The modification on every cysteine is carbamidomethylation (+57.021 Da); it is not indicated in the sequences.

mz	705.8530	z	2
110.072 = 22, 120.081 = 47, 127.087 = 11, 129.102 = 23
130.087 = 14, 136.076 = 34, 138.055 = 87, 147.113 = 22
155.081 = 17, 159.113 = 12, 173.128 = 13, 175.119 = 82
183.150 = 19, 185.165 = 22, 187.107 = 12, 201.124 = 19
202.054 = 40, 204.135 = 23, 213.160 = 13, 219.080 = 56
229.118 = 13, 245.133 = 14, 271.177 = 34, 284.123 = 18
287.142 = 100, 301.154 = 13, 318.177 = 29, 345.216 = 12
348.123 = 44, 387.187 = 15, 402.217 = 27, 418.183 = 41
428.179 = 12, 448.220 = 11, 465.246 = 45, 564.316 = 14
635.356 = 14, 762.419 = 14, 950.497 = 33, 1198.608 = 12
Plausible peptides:
* AM[Oxidation]ELSDLAVFNGK: very high, 99%
Chemical formula: C61H99N15O21S
Monoisotopic mass: 1409.6861 Da
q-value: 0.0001
Source protein: Apyrase apy-1 (apy-1, Q19202)
Taxon: Caenorhabditis elegans
Residues whose order the peaks leave open: A1-M2, S5-L7
Assignments: 219.080 is b2, 120.081 is imm F, 465.246 is y4, 348.123 is b3, 950.497 is y9, 318.177 is y3, 204.135 is y2, 129.102 is y1-H2O, 147.113 is y1, 284.123 is b3-CH4SO, 155.081 is b2-CH4SO, 387.187 is int SDLA, 564.316 is y5, 130.087 is y1-NH3, 635.356 is y6, 301.154 is y3-NH3, 187.107 is y2-NH3, 448.220 is y4-NH3

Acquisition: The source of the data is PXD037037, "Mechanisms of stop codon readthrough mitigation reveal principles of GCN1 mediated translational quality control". Species listed for the study: Caenorhabditis elegans and Homo sapiens. Proteins were cut into peptides with trypsin. How were the spectra acquired? On Q Exactive HF, using HCD.